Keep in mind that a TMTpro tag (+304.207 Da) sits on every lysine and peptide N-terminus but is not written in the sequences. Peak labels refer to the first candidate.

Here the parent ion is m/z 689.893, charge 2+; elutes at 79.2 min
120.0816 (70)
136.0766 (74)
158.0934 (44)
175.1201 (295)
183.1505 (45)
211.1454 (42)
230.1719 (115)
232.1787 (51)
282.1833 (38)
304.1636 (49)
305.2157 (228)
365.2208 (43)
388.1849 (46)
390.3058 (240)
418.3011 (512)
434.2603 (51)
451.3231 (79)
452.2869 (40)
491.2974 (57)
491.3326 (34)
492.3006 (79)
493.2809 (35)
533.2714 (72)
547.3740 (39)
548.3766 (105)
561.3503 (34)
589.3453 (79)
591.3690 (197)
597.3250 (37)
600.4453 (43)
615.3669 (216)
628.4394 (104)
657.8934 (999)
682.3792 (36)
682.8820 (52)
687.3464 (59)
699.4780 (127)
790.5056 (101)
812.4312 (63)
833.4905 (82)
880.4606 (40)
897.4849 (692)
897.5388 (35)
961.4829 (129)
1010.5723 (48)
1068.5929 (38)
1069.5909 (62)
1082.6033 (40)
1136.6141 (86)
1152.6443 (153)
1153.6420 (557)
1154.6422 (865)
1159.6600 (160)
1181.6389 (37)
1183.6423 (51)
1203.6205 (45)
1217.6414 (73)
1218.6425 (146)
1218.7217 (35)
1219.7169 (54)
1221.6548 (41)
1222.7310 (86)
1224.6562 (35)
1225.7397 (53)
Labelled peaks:
  175.12 y_1 +R
  304.16 y_2 +E
  533.27 y_4 +QT
  961.48 y_8
  418.30 b_1 +L
  628.44 b_3 +PL
  699.48 b_4 +A
  158.09 y_1-NH3
  388.18 y_3-NH3
  687.35 y_6-CH4SO
  897.48 y_8-CH4SO
  390.31 a_1
  600.45 a_3
  657.89 precursor-CH4SO++
  282.18 PLA internal
  305.22 whole tag
Leading candidate: LPLAM[+15.9949]QTER
Certainty: 0.99
Formula: C53[13C]7H104N14[15N]2O18S
Monoisotopic mass: 1377.7611 Da
Explained intensity: 44%
Backbone bonds with an ion: 6 of 8
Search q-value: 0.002
Protein: Spectrin beta chain (Sptbn4, Q8VIE5)
Taxon: Mus musculus
Precursor neutral mass: 1377.771 Da
Order taken from the database: P2-L3, Q6-T7

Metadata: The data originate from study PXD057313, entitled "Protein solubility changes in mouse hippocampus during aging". The sample was taken from Mus musculus. Protease: trypsin. Fragmentation was carried out by HCD, with Orbitrap Exploris 480 as the instrument.